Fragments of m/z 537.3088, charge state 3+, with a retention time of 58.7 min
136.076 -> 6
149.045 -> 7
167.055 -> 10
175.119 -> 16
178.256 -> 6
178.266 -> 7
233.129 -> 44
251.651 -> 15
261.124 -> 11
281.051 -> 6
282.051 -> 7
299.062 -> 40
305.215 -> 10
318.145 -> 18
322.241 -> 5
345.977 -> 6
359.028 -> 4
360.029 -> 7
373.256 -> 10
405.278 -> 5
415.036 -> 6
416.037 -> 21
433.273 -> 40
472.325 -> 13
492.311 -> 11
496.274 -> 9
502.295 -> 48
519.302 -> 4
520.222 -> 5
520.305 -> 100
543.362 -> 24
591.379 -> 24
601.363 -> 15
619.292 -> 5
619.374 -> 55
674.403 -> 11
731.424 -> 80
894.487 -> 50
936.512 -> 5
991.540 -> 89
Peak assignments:
520.305 → b2
991.540 → y9
731.424 → y7
619.374 → b3
894.487 → y8
502.295 → b2-H2O
233.129 → int PY-CO
433.273 → b1
591.379 → a3
543.362 → y5
318.145 → int PYG
175.119 → y1
601.363 → b3-H2O
472.325 → y4
492.311 → a2
261.124 → int PY
674.403 → y6
373.256 → y3
305.215 → tag ion
496.274 → y9^2+
136.076 → Imm-Y
936.512 → b6
520.222 → int PYGMA
619.292 → int PYGMAV
405.278 → a1
First choice: [+304.2071]-QSVPYGMAVVVR
Chance of being right: 99%
Mods: a TMTpro tag on the N-terminus | Calculated mass: 1608.8982 Da | Precursor error: +3.9 ppm | Share of listed intensity explained: 82% | Cleavages seen: 10 of 11 | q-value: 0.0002 | Measured neutral mass: 1608.905 Da | Order not fixed by the main ion series: none

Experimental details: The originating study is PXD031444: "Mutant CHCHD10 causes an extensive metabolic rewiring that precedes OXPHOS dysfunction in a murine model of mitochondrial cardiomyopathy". Species of origin: Mus musculus. Digestion enzyme: trypsin. Setup: Orbitrap Fusion Lumos, HCD.